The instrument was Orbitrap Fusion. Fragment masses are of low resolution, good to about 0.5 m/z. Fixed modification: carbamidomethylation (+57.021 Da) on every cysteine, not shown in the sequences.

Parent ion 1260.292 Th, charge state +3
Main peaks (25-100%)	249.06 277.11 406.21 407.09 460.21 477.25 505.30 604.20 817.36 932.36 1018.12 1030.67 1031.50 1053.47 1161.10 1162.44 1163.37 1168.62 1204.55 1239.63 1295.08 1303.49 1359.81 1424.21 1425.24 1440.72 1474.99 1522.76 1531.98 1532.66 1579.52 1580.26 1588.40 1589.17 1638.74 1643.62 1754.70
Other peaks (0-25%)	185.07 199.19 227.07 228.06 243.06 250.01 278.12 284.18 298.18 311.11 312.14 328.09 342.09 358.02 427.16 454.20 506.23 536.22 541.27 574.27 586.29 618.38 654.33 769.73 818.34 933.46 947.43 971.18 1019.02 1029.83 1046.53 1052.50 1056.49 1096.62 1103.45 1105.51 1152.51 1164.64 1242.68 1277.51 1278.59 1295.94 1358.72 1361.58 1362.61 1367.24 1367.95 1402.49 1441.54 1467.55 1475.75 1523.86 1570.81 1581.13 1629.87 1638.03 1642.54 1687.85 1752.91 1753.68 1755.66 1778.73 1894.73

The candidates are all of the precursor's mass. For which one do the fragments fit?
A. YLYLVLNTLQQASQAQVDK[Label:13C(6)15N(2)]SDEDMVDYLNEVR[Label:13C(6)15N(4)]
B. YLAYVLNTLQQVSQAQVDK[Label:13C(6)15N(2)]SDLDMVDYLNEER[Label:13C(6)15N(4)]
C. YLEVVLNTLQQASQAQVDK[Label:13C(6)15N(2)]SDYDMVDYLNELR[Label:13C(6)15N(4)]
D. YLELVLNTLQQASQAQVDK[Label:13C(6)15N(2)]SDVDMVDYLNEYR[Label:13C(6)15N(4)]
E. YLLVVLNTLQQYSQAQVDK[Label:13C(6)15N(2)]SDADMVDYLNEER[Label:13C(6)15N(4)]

C
b and y ions with a match: 4 for A, 2 for B, 29 for C, 8 for D and 3 for E.

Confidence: secure, 99%
Identified fragments:
m/z 185.07: y1
m/z 298.18: y2
m/z 427.16: y3
m/z 541.27: y4
m/z 654.33: y5
m/z 817.36: y6
m/z 1031.50: y8
m/z 1162.44: y9
m/z 1277.51: y10
m/z 1440.72: y11
m/z 1642.54: y13
m/z 1778.73: y14
m/z 947.43: y15^2+
m/z 1096.62: y18^2+
m/z 1204.55: y20^2+
m/z 1239.63: y21^2+
m/z 1303.49: y22^2+
m/z 1367.95: y23^2+
m/z 1474.99: y25^2+
m/z 1531.98: y26^2+
m/z 1588.40: y27^2+
m/z 1638.03: y28^2+
m/z 277.11: b2
m/z 406.21: b3
m/z 505.30: b4
m/z 604.20: b5
m/z 586.29: b5-H2O
m/z 1570.81: b14-NH3
m/z 1242.68: b22-H2O^2+
m/z 249.06: a2
m/z 477.25: a4
m/z 932.36: y7 or b8
m/z 1424.21: y24^2+ or b25^2+
m/z 407.09: b3 M+1
m/z 506.23: b4 M+1
m/z 818.34: y6 M+1
m/z 1163.37: y9 M+1
m/z 1278.59: y10 M+1
m/z 1441.54: y11 M+1